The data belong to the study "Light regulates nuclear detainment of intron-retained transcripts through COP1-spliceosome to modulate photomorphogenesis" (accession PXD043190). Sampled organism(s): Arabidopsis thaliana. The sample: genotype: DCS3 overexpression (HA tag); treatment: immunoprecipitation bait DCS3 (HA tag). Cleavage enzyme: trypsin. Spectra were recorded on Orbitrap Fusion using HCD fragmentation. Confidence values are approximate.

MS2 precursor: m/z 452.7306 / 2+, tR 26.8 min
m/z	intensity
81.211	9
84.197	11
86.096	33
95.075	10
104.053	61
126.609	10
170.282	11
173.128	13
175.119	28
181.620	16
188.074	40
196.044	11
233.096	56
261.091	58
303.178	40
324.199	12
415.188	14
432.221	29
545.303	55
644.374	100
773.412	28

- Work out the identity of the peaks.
  y1 +R = 175.119, y2 +Q = 303.178, y3 +E = 432.221, y4 +I = 545.303, y5 +V = 644.374, y6 +E = 773.412, b2 +ME = 261.091, a2 = 233.096, immonium L/I = 86.096, immonium M = 104.053

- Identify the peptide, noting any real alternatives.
  MEVIEQR
How sure: 0.99

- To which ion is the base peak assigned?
  The peak at m/z 644.374 is assigned to y5, which represents the last 5 residues (VIEQR), charge 1+.